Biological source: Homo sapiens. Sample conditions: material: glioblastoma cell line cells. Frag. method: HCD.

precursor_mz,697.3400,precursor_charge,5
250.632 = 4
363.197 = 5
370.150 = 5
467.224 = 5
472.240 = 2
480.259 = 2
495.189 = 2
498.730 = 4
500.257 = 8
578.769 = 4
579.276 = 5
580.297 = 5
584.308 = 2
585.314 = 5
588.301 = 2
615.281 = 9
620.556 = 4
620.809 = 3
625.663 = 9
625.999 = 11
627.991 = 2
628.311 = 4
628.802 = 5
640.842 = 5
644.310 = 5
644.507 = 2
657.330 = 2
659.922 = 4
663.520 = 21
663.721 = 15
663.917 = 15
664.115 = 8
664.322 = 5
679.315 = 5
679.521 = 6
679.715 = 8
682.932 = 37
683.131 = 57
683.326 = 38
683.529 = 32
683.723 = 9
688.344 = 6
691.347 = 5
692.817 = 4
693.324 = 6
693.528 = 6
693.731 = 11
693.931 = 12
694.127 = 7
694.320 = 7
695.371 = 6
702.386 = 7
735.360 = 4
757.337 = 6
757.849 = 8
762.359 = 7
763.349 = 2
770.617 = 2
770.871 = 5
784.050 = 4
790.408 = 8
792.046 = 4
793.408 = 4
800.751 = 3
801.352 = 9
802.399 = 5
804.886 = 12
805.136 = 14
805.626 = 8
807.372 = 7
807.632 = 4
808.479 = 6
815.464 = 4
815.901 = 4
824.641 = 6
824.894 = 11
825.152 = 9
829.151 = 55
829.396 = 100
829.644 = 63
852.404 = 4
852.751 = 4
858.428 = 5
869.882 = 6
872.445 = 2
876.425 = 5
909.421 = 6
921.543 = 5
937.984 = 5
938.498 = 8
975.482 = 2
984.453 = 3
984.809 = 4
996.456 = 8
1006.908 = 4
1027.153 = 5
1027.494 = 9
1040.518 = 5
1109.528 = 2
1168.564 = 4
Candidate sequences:
* APPHELTEEEKQQILHSEEFLSFFDHSTR via the M+1 peak, 90%
Modified residues: none
Explained intensity: 52%
Bonds covered: 16 of 28
Organism: Homo sapiens
Neutral mass: 3481.664 Da (M+1 peak)
Order taken from the database: P3-H4, E5-I14, S27-R29
Fragment assignments: y_3 +STR (363.197), y_4 +H (500.257), y_4 2+ (250.632), y_5 +D (615.281), y_6 +F (762.359), y_7 +F (909.421), y_8 +S (996.456), y_8 2+ (498.730), y_9 +L (1109.528), y_10 2+ +F (628.802), y_11 2+ +E (693.324), y_12 2+ +E (757.849), y_13 2+ +S (801.352), y_14 2+ +H (869.882), y_25 3+ (1027.153), y_27 5+ +PH (663.520), y_28 5+ +P (682.932), b_14 2+ (815.901), b_15 2+ +L (872.445), b_21 3+ (829.396), b_22 3+ +S (858.428), b_17-H2O 2+ (975.482), b_18-NH3 2+ (1040.518), parent-H2O 5+ (693.528), parent-NH3 5+ (693.731), int(LHSE) (467.224), y_27 5+ M+1 (663.721), y_27 5+ M+2 (663.917), y_27 5+ M+3 (664.115), y_28 5+ M+1 (683.131), y_28 5+ M+2 (683.326), y_28 5+ M+3 (683.529), parent-NH3 5+ M+1 (693.931), parent-NH3 5+ M+2 (694.127), y_25 3+ M+1 (1027.494)